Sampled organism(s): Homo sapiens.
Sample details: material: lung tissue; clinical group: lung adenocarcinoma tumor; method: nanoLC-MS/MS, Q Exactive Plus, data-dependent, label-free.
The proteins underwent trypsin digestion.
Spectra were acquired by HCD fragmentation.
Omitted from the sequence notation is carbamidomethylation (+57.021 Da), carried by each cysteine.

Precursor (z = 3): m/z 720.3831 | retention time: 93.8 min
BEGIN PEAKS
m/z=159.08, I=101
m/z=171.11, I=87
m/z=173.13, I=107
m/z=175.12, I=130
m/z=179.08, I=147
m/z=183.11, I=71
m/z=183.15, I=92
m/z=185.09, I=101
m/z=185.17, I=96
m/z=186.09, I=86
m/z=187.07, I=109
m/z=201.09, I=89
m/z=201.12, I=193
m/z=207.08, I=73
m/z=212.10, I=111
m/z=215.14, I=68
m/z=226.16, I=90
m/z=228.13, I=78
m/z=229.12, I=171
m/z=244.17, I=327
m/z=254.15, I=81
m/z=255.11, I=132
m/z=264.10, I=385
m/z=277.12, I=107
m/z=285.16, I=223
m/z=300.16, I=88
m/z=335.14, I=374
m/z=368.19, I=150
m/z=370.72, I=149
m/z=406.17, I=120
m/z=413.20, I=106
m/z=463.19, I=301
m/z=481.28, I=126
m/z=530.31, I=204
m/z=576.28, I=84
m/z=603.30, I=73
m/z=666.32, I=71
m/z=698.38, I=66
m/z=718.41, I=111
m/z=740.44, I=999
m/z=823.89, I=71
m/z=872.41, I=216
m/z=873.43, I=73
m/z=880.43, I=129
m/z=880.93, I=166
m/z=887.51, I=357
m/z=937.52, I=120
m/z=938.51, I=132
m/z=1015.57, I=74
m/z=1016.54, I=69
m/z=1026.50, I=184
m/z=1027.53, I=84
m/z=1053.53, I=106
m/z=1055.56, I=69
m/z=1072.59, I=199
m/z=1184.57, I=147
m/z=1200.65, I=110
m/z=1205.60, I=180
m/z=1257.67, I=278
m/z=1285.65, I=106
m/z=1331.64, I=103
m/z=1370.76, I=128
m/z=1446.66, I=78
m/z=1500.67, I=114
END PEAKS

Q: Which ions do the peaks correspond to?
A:
y1 +R	175.12
y6	530.31
y8 +PL	740.44
y8++	370.72
y9 +F	887.51
y10 +Q	1015.57
y11 +G	1072.59
y13 +GA	1200.65
y14 +G	1257.67
y15 +L	1370.76
b1 +(carb)-Y	207.08
b2 +G	264.10
b3 +A	335.14
b4 +A	406.17
b5 +G	463.19
b6 +L	576.28
y11-NH3	1055.56
a1	179.08
int(GL)	171.11
int(GQ)	186.09
int(GLG)	228.13
int(GLGG)	285.16

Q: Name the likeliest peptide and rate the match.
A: (carb)-YGAAGLGGVLGGAGQFPLGGVAAR
How sure: 0.99

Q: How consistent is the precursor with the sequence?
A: m/z (calc) = 720.3834; error = -0.4 ppm.

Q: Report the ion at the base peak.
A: You are looking at y8 at m/z 740.44, which corresponds to the last 8 residues (PLGGVAAR), charge 1+.

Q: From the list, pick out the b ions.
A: b1, b2, b3, b4, b5 and b6.